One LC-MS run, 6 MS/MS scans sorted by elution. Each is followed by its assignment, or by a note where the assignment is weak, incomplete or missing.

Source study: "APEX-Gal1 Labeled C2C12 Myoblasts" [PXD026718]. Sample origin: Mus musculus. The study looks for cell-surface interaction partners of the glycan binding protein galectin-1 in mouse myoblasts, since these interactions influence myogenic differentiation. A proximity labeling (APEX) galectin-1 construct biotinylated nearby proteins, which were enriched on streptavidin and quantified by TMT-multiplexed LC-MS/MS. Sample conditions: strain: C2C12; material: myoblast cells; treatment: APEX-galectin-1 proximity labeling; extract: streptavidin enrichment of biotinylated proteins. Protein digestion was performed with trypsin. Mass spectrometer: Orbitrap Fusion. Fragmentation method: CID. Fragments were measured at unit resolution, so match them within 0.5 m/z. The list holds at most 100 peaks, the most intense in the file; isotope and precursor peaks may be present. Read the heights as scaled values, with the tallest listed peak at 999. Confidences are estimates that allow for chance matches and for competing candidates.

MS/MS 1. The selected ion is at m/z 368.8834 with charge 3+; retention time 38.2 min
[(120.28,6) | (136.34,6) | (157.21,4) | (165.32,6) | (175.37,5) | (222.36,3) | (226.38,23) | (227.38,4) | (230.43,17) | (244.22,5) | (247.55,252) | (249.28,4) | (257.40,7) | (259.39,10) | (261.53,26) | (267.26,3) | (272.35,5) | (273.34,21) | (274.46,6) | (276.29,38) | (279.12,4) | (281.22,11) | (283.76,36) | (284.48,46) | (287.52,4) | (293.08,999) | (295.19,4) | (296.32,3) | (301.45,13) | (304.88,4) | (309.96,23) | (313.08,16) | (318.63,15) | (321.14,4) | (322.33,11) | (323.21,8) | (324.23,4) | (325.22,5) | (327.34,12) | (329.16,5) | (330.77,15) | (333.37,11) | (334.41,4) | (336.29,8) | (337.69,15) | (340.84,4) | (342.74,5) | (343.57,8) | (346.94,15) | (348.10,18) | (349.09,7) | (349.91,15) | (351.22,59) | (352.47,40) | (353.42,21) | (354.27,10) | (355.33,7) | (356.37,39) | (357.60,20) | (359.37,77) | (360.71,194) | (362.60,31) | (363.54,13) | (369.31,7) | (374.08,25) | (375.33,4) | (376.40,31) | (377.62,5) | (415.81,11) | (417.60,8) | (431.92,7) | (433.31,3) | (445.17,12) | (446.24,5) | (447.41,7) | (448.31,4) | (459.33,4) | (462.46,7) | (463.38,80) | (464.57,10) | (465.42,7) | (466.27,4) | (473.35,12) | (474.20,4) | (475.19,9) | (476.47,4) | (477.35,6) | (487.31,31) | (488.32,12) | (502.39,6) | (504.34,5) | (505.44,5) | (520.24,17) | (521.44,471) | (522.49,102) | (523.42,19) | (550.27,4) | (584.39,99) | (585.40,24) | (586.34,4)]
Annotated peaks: no assignments
Potential peptides: unknown

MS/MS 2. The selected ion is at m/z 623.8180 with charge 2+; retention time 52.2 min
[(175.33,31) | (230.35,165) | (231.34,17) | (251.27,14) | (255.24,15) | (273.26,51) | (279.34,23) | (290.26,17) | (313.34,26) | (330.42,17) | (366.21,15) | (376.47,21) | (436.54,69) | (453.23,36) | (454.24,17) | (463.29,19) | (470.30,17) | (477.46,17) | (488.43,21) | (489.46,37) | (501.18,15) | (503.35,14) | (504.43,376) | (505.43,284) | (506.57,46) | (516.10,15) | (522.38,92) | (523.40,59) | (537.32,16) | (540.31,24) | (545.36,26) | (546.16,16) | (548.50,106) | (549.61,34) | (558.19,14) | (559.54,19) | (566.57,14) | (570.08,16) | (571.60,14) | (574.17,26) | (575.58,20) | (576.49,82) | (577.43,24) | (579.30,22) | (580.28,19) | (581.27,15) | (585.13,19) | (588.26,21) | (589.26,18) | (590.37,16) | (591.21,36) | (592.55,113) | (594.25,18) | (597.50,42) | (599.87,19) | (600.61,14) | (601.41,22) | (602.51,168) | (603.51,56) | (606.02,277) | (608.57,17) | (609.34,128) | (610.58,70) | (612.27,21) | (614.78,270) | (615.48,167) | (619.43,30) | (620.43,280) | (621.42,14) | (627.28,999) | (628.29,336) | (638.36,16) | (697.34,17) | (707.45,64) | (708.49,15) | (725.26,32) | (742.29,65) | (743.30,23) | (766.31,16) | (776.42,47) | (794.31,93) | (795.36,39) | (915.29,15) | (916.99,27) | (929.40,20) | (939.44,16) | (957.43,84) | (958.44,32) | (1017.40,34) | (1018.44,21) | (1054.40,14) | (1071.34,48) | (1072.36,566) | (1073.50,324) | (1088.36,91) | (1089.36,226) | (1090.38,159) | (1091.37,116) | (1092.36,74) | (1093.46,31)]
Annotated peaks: y3 +YDR 453.23; y4 +S 540.31; y5 +S 627.28; y6 +D 742.29; b3 +K[+229.1629]FD 620.43; b4 +S 707.45; b5 +S 794.31; b6 +Y 957.43; b7 +D 1072.36; y5-H2O 609.34; y6-NH3 725.26; b2-NH3 488.43; b3-H2O 602.51; b5-H2O 776.42; a3 592.55; parent-H2O++ 614.78; b3 M+1 621.42; y5 M+1 628.29; b4 M+1 708.49; y6 M+1 743.30; b5 M+1 795.36; b6 M+1 958.44; b7 M+1 1073.50
Potential peptides:
- K[+229.1629]FDSSYDR | 0.85
Calculated monoisotopic mass: 1245.6193 Da
Explained intensity: 50%
Order not fixed by the main ion series: K1-F2

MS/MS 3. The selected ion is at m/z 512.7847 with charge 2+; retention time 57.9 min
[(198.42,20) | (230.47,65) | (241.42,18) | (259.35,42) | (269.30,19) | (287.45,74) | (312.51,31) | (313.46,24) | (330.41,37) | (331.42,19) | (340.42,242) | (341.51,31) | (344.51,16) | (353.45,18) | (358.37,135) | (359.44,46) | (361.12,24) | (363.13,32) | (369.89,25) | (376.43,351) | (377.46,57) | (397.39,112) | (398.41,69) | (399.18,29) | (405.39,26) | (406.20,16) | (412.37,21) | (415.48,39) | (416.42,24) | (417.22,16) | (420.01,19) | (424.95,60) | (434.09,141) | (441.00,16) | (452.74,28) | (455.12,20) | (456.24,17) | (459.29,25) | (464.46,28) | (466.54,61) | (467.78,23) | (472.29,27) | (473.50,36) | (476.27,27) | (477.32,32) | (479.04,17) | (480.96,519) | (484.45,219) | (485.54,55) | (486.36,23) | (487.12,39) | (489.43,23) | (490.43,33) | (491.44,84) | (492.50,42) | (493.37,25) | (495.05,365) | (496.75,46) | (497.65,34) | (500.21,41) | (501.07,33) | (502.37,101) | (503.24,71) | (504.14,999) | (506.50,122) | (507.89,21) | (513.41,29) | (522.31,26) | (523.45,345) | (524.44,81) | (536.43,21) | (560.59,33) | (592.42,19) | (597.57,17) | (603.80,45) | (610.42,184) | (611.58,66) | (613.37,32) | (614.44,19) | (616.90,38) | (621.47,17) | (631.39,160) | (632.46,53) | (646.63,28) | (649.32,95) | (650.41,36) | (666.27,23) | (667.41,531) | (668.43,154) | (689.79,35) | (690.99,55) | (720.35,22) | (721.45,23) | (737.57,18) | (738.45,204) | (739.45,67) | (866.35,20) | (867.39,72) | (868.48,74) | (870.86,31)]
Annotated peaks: y1 +K[+229.1629] 376.43; y2 +F 523.45; y3 +S 610.42; y4 +G 667.41; y5 +A 738.45; y7++ +GA 434.09; b7 502.37; b8 +F 649.32; y2-NH3 506.50; b5-H2O 340.42; b6-H2O 397.39; b8-H2O 631.39; b5 or y1-H2O 358.37; y8++ or b7-H2O 484.45; parent-H2O++ 504.14; y1 M+1 377.46; y2 M+1 524.44; y3 M+1 611.58; b8-H2O M+1 632.46; y4 M+1 668.43; y5 M+1 739.45
Potential peptides:
- GTGAAGSFK[+229.1629] | 0.99
Calculated monoisotopic mass: 1023.5552 Da
Explained intensity: 56%
Order not fixed by the main ion series: G1-T2, G3-A4

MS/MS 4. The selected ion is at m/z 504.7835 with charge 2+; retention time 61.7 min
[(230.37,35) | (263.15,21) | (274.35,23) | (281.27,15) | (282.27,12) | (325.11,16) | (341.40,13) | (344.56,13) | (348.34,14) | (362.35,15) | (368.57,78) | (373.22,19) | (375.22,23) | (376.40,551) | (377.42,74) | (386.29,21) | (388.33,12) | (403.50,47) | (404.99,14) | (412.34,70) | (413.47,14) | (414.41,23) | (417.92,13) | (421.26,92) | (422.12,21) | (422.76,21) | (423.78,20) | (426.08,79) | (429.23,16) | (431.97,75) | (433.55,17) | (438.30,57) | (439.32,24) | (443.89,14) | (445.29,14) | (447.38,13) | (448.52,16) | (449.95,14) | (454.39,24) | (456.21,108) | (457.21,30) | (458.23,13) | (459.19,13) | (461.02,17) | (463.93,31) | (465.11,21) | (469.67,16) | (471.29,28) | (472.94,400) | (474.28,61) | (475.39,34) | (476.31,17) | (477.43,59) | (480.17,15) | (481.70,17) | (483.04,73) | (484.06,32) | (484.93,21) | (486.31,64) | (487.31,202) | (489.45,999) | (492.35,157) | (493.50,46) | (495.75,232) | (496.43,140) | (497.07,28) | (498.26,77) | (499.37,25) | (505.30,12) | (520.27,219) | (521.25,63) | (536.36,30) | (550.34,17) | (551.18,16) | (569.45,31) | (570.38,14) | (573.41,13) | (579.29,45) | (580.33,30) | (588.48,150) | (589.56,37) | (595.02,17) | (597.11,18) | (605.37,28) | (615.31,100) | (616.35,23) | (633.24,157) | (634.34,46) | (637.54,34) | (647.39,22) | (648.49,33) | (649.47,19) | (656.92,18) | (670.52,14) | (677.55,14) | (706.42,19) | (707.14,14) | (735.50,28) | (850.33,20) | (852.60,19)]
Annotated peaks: y1 +K[+229.1629] 376.40; y2 +L 489.45; y3 +V 588.48; y4 +M[+15.9949] 735.50; b4 421.26; b5 +V 520.27; b6 +L 633.24; b6-H2O 615.31; a5 492.35; a6 605.37; parent-H2O++ 495.75; y1 M+1 377.42; b4 M+1 422.12; b5 M+1 521.25; y3 M+1 589.56; b6-H2O M+1 616.35; b6 M+1 634.34
Potential peptides:
- TGDM[+15.9949]VLK[+229.1629] | 0.99
Calculated monoisotopic mass: 1007.5524 Da
Explained intensity: 50%
Order not fixed by the main ion series: T1-D3

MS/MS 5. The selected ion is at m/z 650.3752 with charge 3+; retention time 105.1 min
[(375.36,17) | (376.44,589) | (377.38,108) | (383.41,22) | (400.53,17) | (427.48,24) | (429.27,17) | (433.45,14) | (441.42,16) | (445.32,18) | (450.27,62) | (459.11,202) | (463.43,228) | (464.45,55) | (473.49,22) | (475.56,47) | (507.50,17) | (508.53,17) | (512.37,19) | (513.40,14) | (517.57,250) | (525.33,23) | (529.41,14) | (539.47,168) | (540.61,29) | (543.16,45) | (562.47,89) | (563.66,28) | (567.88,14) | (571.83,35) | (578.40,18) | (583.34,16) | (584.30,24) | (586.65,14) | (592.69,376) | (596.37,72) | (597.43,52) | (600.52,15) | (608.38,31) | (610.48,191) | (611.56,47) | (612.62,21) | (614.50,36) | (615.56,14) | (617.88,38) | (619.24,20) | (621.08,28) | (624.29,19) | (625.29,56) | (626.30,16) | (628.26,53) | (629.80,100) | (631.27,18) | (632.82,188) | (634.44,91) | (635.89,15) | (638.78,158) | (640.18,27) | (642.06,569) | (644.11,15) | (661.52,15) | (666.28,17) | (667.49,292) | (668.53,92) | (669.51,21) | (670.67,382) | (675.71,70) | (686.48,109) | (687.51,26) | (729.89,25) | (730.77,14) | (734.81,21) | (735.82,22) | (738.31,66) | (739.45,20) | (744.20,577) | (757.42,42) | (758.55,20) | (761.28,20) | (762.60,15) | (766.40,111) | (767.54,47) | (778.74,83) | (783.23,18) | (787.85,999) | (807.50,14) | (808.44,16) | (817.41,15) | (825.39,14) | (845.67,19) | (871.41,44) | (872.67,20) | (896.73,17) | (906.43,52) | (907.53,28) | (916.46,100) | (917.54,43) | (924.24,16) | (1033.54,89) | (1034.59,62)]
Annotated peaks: y1 +K[+229.1629] 376.44; y2 +S 463.43; y3 +F 610.48; y4 +G 667.49; y5 +V 766.40; y8 +PAV 1033.54; y8++ 517.57; b2 +K[+229.1629]D 473.49; b6 916.46; b6++ 459.11; b9++ +PAV 592.69; b10++ +V 642.06; b11++ +G 670.67; b12++ +F 744.20; b13++ +S 787.85; b13-H2O++ 778.74; y1 M+1 377.38; y2 M+1 464.45; y3 M+1 611.56; y4 M+1 668.53; y5 M+1 767.54; b6 M+1 917.54; y8 M+1 1034.59
Potential peptides:
- K[+229.1629]DESQVPAVVGFSK[+229.1629] | 0.95
Calculated monoisotopic mass: 1948.1035 Da
Explained intensity: 67%
Order not fixed by the main ion series: K1-D2, E3-V6, P7-V9

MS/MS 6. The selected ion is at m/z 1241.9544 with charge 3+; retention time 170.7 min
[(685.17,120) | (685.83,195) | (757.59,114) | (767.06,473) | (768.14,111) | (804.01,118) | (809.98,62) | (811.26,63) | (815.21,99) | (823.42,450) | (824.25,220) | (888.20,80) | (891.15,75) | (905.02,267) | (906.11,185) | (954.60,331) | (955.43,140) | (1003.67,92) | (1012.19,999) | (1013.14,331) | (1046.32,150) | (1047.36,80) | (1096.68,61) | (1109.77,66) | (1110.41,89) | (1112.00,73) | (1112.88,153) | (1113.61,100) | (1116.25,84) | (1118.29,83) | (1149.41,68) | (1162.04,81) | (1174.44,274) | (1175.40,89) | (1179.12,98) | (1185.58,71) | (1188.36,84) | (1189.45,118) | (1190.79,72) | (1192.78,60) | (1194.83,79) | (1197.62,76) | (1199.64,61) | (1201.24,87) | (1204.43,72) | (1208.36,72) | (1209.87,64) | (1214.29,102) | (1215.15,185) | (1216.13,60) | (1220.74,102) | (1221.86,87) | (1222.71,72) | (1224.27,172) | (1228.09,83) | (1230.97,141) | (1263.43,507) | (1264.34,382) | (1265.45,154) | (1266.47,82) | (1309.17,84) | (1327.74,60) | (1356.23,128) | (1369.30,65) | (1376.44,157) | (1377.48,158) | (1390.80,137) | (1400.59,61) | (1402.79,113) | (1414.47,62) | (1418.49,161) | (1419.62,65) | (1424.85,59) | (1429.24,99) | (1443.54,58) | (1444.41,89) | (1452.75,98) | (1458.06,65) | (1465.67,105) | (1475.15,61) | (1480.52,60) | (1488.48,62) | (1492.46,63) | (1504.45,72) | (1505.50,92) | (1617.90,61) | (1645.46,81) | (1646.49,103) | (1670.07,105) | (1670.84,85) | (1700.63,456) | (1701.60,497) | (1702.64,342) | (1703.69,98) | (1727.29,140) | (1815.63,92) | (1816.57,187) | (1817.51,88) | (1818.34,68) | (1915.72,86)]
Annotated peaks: y7 888.20; y10 +PYD 1263.43; y11 +L 1376.44; y14 +PVQ 1700.63; y15 +D 1815.63; b8 1046.32; b11 +GHE 1369.30; b11++ 685.17; b12++ +Y 767.06; b13 +I 1645.46; b13++ 823.42; b14++ +Y 905.02; b15++ +V 954.60; b16++ +D 1012.19; b18++ +PV 1110.41; b19++ +Q 1174.44; b20++ +L 1230.97; b23++ +PYD 1418.49; b27++ 1670.07; y9-NH3 1149.41; b24-H2O++ 1452.75; b8 M+1 1047.36; y10 M+1 1264.34; y11 M+1 1377.48; b13 M+1 1646.49; y14 M+1 1701.60
Potential peptides:
- [+229.1629]-VIESVSSDGHEYIYVDPVQLPYDSTWELPR as its M+1 isotope | 0.85
Calculated monoisotopic mass: 3721.8355 Da
Explained intensity: 46%
Order not fixed by the main ion series: V1-D8, G9-E11, P17-V18, P21-D23, S24-E27, L28-R30